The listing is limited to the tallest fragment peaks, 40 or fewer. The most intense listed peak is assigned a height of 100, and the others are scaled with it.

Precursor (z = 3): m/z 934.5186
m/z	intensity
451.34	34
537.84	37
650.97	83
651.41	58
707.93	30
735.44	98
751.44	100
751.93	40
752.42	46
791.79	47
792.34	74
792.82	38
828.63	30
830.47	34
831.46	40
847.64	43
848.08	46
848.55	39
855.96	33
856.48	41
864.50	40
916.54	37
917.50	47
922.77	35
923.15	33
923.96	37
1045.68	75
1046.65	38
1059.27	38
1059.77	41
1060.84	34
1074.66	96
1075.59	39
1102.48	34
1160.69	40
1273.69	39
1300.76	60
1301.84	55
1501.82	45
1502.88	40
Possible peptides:
  (itraq8)-ISDNVLVDINNPEPLIQTAK(itraq8) | highly likely
PTMs: an iTRAQ 8-plex tag on the N-terminus and an iTRAQ 8-plex tag on K20 | Mass error: -16.3 ppm | Share of listed intensity explained: 41% | Bonds covered: 9 of 19 | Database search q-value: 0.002
Assigned peaks:
451.34	34	y_1
537.84	37	y_7 2+
650.97	83	?
651.41	58	?
707.93	30	y_10 2+
735.44	98	?
751.44	100	y_4
751.93	40	?
752.42	46	?
791.79	47	?
792.34	74	?
792.82	38	?
828.63	30	?
830.47	34	?
831.46	40	?
847.64	43	?
848.08	46	?
848.55	39	?
855.96	33	?
856.48	41	?
864.50	40	y_5
916.54	37	?
917.50	47	?
922.77	35	?
923.15	33	?
923.96	37	?
1045.68	75	b_7
1046.65	38	b_7 13C
1059.27	38	?
1059.77	41	?
1060.84	34	?
1074.66	96	y_7
1075.59	39	y_7 13C
1102.48	34	?
1160.69	40	b_8
1273.69	39	b_9
1300.76	60	y_9
1301.84	55	y_9 13C
1501.82	45	b_11
1502.88	40	b_11 13C

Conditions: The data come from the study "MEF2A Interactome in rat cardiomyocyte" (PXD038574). organism=Rattus norvegicus. Anti-Flag magnetic bead IP, acidic elution, trypsin digestion, iTRAQ 6-plex labelling, pooled, C18 desalting and high-pH reversed-phase fractionation; nano-LC C18 on Orbitrap Fusion with SPS-MS3 quantification. Experimental condition: strain: Sprague Dawley; material: primary neonatal cardiomyocytes; treatment: anti-Flag immunoprecipitation; medium: DMEM/F12 with 10% fetal bovine serum; mixed conditions: 3 Flag-MEF2A transfected and 3 non-transfected control IPs. The digestion used trypsin. MS instrument: Orbitrap Fusion | fragmentation: CID. Low-resolution MS/MS; allow 0.5 m/z on fragment masses.